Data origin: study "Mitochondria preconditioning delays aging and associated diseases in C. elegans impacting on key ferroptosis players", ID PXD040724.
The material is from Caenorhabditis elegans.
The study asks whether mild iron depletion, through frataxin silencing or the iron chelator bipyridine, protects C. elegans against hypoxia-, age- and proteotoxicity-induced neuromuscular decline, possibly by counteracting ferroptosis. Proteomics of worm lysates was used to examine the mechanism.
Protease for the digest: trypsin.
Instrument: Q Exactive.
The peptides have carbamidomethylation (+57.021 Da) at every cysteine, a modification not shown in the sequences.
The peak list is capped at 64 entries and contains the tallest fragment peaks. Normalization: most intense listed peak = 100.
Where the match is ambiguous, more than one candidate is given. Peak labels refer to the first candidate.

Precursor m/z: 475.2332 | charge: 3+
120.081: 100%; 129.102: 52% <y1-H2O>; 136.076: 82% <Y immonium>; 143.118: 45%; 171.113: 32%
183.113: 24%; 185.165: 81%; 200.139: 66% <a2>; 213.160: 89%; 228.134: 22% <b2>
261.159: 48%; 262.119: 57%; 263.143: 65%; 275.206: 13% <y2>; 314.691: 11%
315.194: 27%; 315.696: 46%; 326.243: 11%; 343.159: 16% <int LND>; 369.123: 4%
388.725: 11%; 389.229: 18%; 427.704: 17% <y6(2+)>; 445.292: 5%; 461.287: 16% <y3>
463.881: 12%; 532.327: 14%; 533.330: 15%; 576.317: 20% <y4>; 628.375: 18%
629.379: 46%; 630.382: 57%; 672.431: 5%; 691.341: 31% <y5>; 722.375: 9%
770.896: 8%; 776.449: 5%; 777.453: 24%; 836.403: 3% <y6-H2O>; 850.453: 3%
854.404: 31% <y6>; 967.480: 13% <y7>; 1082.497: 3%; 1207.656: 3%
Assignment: NLNDLYDDWKK
Match confidence: firm, 99%
Runners-up: n/a
Mods: none | Chemical formula: C64H94N16O21 | Calculated mass: 1422.6779 Da | Matched intensity: 30% | Cleavages seen: 7 of 10 | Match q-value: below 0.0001 | Source protein: Neuropeptide-Like Protein (spig-20, Q95YC6) | Residues: 61-71